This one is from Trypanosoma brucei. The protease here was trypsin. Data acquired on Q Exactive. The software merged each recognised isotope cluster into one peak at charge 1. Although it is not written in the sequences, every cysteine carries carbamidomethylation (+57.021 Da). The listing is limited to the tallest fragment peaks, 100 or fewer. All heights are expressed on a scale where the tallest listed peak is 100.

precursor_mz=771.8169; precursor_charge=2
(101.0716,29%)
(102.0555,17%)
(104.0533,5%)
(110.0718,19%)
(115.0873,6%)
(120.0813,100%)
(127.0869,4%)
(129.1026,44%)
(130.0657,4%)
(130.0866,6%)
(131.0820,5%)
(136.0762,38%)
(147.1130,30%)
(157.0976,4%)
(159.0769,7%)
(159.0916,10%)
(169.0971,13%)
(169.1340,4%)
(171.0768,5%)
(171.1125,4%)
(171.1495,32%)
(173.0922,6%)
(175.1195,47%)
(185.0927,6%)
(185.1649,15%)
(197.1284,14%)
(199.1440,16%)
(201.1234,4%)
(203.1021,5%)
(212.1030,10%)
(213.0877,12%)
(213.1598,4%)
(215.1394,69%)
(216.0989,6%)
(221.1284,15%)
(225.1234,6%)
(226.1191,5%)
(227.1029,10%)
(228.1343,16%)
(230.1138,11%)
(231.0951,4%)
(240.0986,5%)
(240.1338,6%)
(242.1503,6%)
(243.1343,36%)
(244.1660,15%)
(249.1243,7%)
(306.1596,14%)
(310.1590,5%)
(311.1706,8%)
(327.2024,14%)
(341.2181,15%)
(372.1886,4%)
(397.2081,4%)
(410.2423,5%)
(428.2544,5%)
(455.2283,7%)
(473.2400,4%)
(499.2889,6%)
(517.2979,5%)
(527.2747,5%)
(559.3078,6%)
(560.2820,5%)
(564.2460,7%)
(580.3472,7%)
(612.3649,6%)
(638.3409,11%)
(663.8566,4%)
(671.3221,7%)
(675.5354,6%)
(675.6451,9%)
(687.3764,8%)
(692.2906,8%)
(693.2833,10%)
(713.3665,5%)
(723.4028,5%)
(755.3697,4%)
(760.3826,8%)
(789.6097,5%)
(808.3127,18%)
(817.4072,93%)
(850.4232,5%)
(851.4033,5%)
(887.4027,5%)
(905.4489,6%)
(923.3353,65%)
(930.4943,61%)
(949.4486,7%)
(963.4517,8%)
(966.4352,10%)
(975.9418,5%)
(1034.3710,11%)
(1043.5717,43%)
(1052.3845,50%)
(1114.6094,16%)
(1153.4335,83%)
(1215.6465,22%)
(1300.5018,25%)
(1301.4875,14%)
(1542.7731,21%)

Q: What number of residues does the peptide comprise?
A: Peptide length = 12 residues.

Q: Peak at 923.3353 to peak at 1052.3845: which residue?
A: Observed 129.0492, residue mass 129.0426, matched to glutamate (E).

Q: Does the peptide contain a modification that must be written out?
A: None to report.

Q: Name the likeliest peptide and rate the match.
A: ELFTEDDEEEMR
Reliability: 99%

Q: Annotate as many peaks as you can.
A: 175.1195: y1, 306.1596: y2, 564.2460: y4, 693.2833: y5, 808.3127: y6, 923.3353: y7, 1052.3845: y8, 1153.4335: y9, 1300.5018: y10, 243.1343: b2, 1034.3710: y8-H2O, 225.1234: b2-H2O, 372.1886: b3-H2O, 473.2400: b4-H2O, 102.0555: a1, 215.1394: a2, 104.0533: immonium M, 120.0813: immonium F

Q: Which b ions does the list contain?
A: b2.

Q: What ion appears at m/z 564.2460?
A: The peak at m/z 564.2460 is assigned to y4, which represents the last 4 residues (EEMR), charge 1+.